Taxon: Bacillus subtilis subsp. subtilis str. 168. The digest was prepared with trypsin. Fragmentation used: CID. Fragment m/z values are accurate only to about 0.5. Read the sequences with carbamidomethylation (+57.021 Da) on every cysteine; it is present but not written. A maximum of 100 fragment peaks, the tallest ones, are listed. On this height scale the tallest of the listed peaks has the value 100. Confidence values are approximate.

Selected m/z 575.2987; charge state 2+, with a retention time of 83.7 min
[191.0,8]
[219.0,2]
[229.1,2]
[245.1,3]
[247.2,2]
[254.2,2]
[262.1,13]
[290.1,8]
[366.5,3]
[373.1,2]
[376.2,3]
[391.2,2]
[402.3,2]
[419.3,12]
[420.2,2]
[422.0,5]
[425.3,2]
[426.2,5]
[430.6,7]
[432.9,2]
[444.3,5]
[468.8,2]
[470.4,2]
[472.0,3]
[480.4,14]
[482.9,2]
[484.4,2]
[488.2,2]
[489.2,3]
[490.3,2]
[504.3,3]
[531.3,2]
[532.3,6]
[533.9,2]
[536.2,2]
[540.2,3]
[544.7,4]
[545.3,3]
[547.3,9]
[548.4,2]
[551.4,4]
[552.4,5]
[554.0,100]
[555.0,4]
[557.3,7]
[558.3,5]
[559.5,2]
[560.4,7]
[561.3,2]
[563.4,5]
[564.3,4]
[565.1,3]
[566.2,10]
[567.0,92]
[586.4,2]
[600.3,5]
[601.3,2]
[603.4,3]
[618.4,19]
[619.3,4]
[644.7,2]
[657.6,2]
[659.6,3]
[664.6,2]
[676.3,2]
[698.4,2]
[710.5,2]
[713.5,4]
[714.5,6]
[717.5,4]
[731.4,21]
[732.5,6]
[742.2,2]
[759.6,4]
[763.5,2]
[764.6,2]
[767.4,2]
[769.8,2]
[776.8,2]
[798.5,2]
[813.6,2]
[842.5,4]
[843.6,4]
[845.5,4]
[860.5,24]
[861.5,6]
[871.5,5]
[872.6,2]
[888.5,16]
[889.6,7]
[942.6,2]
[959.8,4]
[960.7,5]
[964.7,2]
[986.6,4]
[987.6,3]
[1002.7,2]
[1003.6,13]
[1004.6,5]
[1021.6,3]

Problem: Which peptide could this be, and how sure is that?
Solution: [Carbamyl]-FVELAREDK
Confidence in the match: 90%
Lower-ranked matches: none

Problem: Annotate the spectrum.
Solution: 245.1 y2-NH3 | 262.1 y2 or a2 | 290.1 b2 | 419.3 b3 | 420.2 b3 isotope | 480.4 y8(2+) | 532.3 b4 | 547.3 y4 | 548.4 y4 isotope | 566.2 prec-H2O(2+) | 600.3 y5-H2O | 603.4 b5 | 618.4 y5 | 619.3 y5 isotope | 713.5 y6-H2O | 731.4 y6 | 732.5 y6 isotope | 842.5 y7-H2O | 860.5 y7 | 861.5 y7 isotope | 871.5 b7-NH3 | 872.6 b7-NH3 isotope | 888.5 b7 | 889.6 b7 isotope | 986.6 b8-NH3 | 987.6 b8-NH3 isotope | 1003.6 b8 | 1004.6 b8 isotope

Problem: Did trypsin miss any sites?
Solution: 1, after R6.

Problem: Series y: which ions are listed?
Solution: y4, y5, y6, y7 and y8.

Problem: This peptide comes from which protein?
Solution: Ribonucleoside-diphosphate reductase subunit alpha (nrdE, P50620), residues 288 to 296.